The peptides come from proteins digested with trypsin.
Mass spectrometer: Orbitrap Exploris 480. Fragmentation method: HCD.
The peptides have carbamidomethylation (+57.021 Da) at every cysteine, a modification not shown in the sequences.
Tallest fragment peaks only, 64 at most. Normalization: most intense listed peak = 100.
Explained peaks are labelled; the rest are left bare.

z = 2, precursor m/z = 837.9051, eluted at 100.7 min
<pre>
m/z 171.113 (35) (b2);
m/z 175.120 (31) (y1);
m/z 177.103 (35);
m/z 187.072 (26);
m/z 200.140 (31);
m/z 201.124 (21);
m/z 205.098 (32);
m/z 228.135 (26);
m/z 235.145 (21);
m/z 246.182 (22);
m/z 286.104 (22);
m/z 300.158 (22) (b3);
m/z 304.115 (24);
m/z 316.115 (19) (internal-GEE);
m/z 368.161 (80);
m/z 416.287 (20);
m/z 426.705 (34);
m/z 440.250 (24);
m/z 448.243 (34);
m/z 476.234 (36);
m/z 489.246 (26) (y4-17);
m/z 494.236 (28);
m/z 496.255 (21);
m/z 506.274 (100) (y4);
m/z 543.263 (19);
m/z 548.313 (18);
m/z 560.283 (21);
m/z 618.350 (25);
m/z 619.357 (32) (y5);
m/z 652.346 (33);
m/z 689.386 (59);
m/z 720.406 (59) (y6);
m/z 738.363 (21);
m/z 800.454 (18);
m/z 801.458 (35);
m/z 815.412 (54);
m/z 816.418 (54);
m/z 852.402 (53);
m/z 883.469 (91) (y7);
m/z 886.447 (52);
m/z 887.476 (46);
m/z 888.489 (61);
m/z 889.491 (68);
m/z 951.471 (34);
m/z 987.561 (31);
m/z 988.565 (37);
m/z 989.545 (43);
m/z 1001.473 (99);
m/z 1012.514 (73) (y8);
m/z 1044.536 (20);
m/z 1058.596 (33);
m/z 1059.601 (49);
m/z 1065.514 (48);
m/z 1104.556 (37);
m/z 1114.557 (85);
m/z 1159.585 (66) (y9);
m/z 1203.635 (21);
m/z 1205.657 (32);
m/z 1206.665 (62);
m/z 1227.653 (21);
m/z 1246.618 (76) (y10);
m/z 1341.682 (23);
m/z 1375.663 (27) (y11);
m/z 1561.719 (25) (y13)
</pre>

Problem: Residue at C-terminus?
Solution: R, arginine.

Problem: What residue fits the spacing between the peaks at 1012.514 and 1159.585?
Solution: The gap equals 147.071 and corresponds to phenylalanine (F), which has a residue mass of 147.068.

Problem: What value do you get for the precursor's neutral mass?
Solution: 1673.796 Da [(m/z − 1.00728) × 2].

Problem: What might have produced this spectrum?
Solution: IGEESFEYTLPSFR (near certain, 99%)